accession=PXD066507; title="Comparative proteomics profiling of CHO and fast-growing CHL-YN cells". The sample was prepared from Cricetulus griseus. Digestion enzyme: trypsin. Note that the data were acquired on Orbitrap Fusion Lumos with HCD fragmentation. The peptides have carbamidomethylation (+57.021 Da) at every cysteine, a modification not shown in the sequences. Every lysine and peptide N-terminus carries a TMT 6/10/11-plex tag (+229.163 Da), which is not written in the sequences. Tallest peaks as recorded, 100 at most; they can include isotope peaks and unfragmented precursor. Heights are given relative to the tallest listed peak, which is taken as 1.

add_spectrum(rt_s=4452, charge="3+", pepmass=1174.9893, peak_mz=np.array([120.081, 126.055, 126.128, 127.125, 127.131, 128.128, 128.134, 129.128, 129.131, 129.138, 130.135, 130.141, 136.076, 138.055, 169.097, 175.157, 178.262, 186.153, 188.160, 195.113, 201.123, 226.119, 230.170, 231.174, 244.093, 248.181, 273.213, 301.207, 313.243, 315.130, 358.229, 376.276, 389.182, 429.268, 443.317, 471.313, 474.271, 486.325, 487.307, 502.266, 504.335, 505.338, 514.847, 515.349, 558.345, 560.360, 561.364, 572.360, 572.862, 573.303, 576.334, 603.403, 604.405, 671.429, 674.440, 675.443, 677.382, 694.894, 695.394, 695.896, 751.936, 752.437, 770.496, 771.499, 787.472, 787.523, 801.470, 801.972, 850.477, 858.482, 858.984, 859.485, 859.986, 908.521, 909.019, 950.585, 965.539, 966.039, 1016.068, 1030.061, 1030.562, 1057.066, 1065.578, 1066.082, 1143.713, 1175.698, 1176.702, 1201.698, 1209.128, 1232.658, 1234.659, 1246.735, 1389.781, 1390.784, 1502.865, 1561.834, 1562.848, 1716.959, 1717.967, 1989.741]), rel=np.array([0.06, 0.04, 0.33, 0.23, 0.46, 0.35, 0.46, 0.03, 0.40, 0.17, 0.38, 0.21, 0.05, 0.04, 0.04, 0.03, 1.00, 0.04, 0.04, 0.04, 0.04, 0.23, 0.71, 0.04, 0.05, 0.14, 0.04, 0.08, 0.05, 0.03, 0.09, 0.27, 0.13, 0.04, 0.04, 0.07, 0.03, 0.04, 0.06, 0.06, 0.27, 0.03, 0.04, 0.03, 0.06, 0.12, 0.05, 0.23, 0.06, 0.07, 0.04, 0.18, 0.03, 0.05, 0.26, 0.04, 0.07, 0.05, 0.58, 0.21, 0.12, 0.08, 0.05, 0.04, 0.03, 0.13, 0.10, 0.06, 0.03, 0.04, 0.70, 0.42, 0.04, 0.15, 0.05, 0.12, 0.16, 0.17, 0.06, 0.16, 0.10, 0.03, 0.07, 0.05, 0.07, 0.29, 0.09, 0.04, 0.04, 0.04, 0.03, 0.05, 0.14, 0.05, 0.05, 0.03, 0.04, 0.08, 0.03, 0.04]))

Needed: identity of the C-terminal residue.
K, lysine.

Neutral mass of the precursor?
Computed: 3521.946 Da. Method: (m/z − 1.00728) × 3.

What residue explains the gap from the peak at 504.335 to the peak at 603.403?
The gap equals 99.068 and corresponds to valine (V), which has a residue mass of 99.068.

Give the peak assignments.
230.170 whole tag; 858.984 b12 2+; 695.394 b9 2+; 128.134 reporter ion; 127.131 reporter ion; 859.485 b12 2+ isotope; 129.131 reporter ion; 130.135 reporter ion; 128.128 reporter ion; 126.128 reporter ion; 376.276 y1; 504.335 y2; 674.440 y4; 572.360 b7 2+; 127.125 reporter ion; 226.119 int. PQ; 130.141 reporter ion; 695.896 b9 2+ isotope; 603.403 y3; 129.138 reporter ion; 966.039 b14 2+ isotope; 965.539 b14 2+; 1030.061 b15 2+; 908.521 b13 2+; 1389.781 b9; 787.523 y5; 389.182 int. PQY; 751.936 b10 2+; 950.585 y6; 801.470 b11 2+; 1030.562 b15 2+ isotope; 358.229 b2; 301.207 b1; 1716.959 b12; 752.437 b10 2+ isotope; 1143.713 b7; 573.303 int. PQYLA; 1065.578 b16 2+; 471.313 b3; 572.862 b7 2+ isotope; 487.307 y2-NH3; 801.972 b11 2+ isotope; 120.081 imm F; 558.345 b4; 502.266 int. PQYL; 1246.735 y9; 1390.784 b9 isotope; 1066.082 b16 2+ isotope; 671.429 b5; 136.076 imm Y; 244.093 int. NE; 770.496 y5-NH3; 909.019 b13 2+ isotope; 1502.865 b10; 859.986 b12 2+ 2nd isotope; 675.443 y4 isotope; 231.174 whole tag isotope; 771.499 y5-NH3 isotope; 169.097 int. AP; 201.123 int. LS; 514.847 b6 2+; 273.213 a1; 486.325 y2-H2O; 443.317 a3; 129.128 reporter ion; 1717.967 b12 isotope; 604.405 y3 isotope; 505.338 y2 isotope; 1057.066 b16-NH3 2+; 315.130 int. NEA; 850.477 b12-NH3 2+; 515.349 b6 2+ isotope

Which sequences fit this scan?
{"AGLSLKDMDLVDVNEAFAPQYLAVQK": "almost certain"}